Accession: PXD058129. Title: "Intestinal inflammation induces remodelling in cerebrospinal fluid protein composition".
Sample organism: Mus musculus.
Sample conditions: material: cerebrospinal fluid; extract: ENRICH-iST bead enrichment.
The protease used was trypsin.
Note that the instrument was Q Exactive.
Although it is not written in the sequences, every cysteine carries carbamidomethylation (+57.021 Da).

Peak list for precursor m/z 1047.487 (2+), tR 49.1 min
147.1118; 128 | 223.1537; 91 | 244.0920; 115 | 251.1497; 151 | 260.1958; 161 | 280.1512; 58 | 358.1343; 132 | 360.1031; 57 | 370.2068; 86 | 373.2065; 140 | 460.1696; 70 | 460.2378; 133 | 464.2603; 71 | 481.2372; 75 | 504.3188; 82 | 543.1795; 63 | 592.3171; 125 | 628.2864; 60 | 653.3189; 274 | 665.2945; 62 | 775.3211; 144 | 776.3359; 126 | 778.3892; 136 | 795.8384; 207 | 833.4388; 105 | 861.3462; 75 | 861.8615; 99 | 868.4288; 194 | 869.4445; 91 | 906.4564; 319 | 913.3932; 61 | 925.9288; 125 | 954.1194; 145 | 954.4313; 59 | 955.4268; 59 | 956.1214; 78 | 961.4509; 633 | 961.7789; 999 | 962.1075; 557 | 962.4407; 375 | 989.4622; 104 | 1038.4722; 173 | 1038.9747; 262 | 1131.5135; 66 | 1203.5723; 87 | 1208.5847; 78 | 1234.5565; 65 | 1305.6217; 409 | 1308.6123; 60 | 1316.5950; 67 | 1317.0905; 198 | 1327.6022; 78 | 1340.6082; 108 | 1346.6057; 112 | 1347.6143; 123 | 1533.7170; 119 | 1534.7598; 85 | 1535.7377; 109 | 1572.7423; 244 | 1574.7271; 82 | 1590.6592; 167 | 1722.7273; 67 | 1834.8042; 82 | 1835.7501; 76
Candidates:
  NEDTPNRQYLDEDMLLK (confidence 90%)
Modifications: none
Chemical formula: C88H140N24O33S
Calculated mass: 2092.9735 Da
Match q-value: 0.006
Species: Mus musculus
Assignments: 147.1118: y1; 244.0920: b2; 260.1958: y2; 360.1031: DED internal; 460.1696: b4; 504.3188: y4; 665.2945: b11-NH3++; 795.8384: b13++; 861.3462: b14++; 868.4288: y14++; 955.4268: b8; 1038.4722: precursor-H2O++; 1038.9747: precursor-NH3++; 1346.6057: b11; 1347.6143: b11 iso1; 1590.6592: b13; 1834.8042: b15